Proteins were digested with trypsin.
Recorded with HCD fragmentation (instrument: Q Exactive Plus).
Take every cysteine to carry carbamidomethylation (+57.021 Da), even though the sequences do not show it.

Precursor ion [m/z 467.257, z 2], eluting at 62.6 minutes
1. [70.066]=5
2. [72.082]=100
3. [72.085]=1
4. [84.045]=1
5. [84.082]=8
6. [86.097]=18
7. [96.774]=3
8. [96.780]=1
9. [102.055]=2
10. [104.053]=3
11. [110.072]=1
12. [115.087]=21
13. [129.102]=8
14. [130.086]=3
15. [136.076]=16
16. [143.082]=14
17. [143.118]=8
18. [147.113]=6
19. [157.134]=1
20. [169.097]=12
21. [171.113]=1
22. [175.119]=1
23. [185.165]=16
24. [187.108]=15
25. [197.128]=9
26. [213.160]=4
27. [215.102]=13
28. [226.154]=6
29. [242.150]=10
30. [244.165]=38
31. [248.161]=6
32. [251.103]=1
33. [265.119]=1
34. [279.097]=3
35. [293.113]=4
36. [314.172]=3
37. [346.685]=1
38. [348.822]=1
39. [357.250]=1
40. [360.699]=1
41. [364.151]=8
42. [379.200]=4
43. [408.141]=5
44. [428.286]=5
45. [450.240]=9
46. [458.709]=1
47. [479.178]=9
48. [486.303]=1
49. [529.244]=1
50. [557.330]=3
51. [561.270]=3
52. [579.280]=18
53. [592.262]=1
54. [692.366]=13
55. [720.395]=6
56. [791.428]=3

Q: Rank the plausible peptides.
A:
1. AAVIEAMTK - 0.99

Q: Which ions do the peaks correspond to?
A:
ion	m/z
imm. V	72.082
a2	115.087
y5	579.280
imm. L/I	86.097
int VI-28	185.165
b2	143.082
y6	692.366
b3	242.150
y4	450.240
imm. K-17	84.082
int AV-28	143.118
y1-18	129.102
y1	147.113
y2	248.161
int VI	213.160
y3	379.200
y1-17	130.086
imm. M	104.053
y7	791.428
y5-18	561.270
int IEA	314.172
imm. E	102.055
y6^2+	346.685
int AV	171.113
imm. E-18	84.045
Probable co-eluting peptide: VDYEAIPK/2 at m/z 467.75, with b2 215.102, y2 244.165, y3 357.250, y4 428.286, y5 557.330, y6 720.395